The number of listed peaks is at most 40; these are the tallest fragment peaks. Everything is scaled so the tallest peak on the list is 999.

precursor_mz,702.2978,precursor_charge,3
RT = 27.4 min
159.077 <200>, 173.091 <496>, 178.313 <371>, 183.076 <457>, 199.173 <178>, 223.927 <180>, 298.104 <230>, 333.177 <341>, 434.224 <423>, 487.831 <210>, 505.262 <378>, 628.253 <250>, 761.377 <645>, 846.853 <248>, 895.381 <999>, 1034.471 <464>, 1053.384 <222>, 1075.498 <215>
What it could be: {"EADPDDHYQSGEGAQATADK": 0.90}
Chemical formula: C85H125N25O38
Calculated monoisotopic mass: 2103.8617 Da
Precursor mass error: +4.7 ppm
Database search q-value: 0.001
Order not shown by the fragments: E1-D3, D5-Q9, S10-E12, G13-Q15, A18-K20
Peaks accounted for:
- 173.09: a2
- 183.08: b2-H2O
- 298.10: b3-H2O
- 333.18: y3
- 434.22: y4
- 505.26: y5
- 761.38: y8
- 846.85: y16++
- 895.38: y17++
- 1034.47: y11
- 1053.38: b9-H2O

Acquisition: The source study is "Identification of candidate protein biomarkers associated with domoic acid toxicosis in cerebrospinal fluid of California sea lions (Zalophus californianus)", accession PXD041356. Sample: Zalophus californianus. Sample details: material: cerebrospinal fluid; setting: stranded animals in rehabilitation, collected post-mortem. Digestion was done with trypsin. Recorded on Orbitrap Fusion Lumos.